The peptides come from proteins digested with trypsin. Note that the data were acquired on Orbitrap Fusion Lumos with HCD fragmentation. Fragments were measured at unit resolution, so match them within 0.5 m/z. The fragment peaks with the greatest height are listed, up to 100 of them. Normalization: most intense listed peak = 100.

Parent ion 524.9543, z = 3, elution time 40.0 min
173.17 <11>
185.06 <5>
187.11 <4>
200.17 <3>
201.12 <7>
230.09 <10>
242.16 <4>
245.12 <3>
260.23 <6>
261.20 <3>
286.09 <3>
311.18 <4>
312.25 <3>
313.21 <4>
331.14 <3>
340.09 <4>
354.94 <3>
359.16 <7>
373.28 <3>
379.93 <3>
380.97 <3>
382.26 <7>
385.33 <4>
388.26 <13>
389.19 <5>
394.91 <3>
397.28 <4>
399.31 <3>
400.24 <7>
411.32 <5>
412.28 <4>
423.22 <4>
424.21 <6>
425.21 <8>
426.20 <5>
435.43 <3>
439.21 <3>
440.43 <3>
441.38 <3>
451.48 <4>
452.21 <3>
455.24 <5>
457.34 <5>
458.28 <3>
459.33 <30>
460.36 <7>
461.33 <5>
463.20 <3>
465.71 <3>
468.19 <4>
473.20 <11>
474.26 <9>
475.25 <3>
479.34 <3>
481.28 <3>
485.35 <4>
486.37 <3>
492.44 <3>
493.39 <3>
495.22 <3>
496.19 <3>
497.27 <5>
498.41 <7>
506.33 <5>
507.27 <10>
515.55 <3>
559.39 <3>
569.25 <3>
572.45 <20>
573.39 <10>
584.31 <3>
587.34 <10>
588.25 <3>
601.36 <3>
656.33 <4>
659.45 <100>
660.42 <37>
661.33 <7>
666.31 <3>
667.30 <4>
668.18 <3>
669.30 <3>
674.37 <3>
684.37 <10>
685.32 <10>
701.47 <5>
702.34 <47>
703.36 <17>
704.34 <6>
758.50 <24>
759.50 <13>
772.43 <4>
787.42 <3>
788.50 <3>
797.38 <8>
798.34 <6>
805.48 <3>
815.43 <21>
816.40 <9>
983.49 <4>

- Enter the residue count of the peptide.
  15 residues.

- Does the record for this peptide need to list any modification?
  No modification to report.

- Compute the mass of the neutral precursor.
  1571.841 Da, which is the difference m/z − 1.00728 multiplied by 3.

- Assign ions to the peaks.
  y2 at 260.23; y4 at 388.26; y5 at 459.33; y6 at 572.45; y7 at 659.45; y8 at 758.50; b2 at 230.09; b3 at 359.16; b5 at 587.34; b6 at 702.34; b7 at 815.43; b5-H2O at 569.25; b6-H2O at 684.37; b7-H2O at 797.38; y4 M+1 at 389.19; y5 M+1 at 460.36; y6 M+1 at 573.39; b5 M+1 at 588.25; y7 M+1 at 660.42; b6 M+1 at 703.36; y8 M+1 at 759.50; b7 M+1 at 816.40

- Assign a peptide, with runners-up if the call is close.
  TQEDLDIVSLAGALK (prob. 0.99)